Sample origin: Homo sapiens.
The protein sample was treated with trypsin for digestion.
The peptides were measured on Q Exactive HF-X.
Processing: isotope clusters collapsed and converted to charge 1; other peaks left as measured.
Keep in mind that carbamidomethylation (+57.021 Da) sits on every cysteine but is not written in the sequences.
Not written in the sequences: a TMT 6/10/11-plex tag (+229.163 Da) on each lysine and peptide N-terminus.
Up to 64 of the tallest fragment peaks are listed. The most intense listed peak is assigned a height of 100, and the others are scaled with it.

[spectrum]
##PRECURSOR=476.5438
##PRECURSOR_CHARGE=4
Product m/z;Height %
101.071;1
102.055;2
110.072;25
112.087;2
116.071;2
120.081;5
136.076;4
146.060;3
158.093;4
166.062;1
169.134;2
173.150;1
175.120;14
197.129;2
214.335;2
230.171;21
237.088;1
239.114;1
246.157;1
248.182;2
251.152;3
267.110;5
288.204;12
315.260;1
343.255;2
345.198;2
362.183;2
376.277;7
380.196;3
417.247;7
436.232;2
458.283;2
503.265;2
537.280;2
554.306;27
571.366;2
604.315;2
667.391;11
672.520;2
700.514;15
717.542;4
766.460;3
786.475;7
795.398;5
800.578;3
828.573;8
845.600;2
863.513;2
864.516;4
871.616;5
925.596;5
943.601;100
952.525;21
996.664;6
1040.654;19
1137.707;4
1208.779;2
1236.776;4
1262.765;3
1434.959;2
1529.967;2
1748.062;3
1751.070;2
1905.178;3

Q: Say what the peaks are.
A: 175.12: y1, 288.20: y2, 417.25: y3, 554.31: y4, 667.39: y5, 766.46: y6, 863.51: y7, 343.26: b1, 700.51: b2, 828.57: b3, 943.60: b4, 1040.65: b5, 1137.71: b6, 1236.78: b7, 158.09: y1-NH3, 537.28: y4-NH3, 925.60: b4-H2O, 315.26: a1, 672.52: a2, 800.58: a3, 1208.78: a7, 169.13: internal PV-CO, 197.13: internal PV, 239.11: internal HE-CO, 251.15: internal IH, 267.11: internal HE, 362.18: internal IHE-H2O, 380.20: internal IHE, 101.07: immonium Q, 102.06: immonium E, 110.07: immonium H, 112.09: immonium R-NH3, 230.17: cleaved tag

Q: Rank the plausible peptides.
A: LKQDPPVIHELR, probability 99%

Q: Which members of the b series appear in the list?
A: b1, b2, b3, b4, b5, b6 and b7.

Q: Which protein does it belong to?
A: DnaJ homolog subfamily B member 4 (DNAJB4, Q9UDY4), residues 154 to 165.

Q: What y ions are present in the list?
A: y1, y2, y3, y4, y5, y6 and y7.